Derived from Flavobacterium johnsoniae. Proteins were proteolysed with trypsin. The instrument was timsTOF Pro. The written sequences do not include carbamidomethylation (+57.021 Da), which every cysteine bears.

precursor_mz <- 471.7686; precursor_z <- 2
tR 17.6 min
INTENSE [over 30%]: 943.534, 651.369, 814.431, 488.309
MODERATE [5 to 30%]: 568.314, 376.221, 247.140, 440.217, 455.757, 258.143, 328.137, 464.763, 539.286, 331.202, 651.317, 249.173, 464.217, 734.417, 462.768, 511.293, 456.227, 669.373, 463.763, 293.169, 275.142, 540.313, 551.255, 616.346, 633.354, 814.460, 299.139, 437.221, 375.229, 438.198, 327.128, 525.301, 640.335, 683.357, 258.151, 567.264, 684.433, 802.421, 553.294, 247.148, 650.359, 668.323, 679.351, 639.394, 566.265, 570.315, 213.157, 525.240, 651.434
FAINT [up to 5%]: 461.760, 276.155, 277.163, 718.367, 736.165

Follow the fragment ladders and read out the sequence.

Given a precursor m/z of 471.7686 and a charge of 2+, the neutral mass equals 941.523 Da.

From a start of water plus a proton (19.018), the y ions read from the C-terminal end:
y2 276.155: +257.137 = a mass that would fit E + K, or R + T
y3 375.229: +99.074 = V
y4 488.309: +113.080 = L/I
y5 651.369: +163.060 = Y
y6 814.431: +163.062 = Y
From the final y ion to the full peptide (MH+): 128.10 = K

Result: KYYLV(257.137 Da), incomplete where a mass is shown. L is written for L/I.

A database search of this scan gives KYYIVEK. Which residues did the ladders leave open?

- EK: calculated 257.138, observed 257.137
Peptide mass: 941.522 Da (calculated).

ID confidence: near certain, 98%
Assigned peaks:
y2: 276.155
y3: 375.229
y4: 488.309
y5: 651.369
y6: 814.431
b4: 568.314
y2-H2O: 258.143
y5-H2O: 633.354
b2-NH3: 275.142
b3-H2O: 437.221
b3-NH3: 438.198
b5-NH3: 650.359
precursor-H2O 2+: 462.768
internal-YIV: 376.221
internal-YYI: 440.217
internal-YYIV: 539.286